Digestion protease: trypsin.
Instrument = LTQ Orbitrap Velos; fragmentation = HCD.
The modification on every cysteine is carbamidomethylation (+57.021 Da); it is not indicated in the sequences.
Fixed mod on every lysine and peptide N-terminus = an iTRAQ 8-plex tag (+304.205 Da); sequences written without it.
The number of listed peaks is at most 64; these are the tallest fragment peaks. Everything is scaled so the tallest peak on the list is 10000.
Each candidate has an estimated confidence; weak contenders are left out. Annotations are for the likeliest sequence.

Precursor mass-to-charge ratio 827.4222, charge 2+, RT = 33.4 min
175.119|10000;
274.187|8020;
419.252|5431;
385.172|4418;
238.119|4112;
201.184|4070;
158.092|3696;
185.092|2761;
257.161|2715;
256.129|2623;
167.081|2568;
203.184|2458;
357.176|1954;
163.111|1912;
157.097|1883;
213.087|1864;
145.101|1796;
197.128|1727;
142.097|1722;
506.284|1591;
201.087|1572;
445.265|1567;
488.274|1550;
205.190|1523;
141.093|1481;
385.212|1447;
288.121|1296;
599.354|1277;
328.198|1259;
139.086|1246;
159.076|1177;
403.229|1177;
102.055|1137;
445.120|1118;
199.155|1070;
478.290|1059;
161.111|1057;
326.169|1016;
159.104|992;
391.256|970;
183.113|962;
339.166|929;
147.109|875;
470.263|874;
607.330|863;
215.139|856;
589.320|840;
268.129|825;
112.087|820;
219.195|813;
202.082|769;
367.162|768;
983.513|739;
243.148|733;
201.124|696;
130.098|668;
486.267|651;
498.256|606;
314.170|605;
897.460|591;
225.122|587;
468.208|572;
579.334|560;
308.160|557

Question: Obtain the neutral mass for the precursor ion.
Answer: In daltons, 1652.830, from (m/z − 1.00728) × 2.

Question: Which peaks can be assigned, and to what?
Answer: 175.119 (y1); 274.187 (y2); 403.229 (y3); 419.252 (b1); 506.284 (b2); 607.330 (b3); 158.092 (y1-NH3); 257.161 (y2-NH3); 385.212 (y3-H2O); 486.267 (y4-CH4SO); 599.354 (y5-CH4SO); 983.513 (y9-CH4SO); 488.274 (b2-H2O); 589.320 (b3-H2O); 391.256 (a1); 478.290 (a2); 579.334 (a3); 238.119 (internal PSA-H2O); 256.129 (internal PSA); 288.121 (internal SAE); 314.170 (internal AEL); 357.176 (internal TPSA); 385.172 (internal PSAE); 498.256 (internal PSAEL); 102.055 (E immonium); 112.087 (R-NH3 immonium)

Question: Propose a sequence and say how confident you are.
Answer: NSTPSAELM(+15.99)EVR
Reliability: 0.99

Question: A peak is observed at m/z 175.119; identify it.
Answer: The peak at m/z 175.119 is the ion y1, which here means the last residue (R), charge 1+.

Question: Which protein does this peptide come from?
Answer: Neurobeachin (Nbea, A0A8I6AP41, Rattus norvegicus), residues 846 to 857.

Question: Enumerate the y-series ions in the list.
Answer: y1, y2 and y3.

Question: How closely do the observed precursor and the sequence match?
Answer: Using the theoretical m/z of 827.4246, one obtains an error of -2.9 ppm.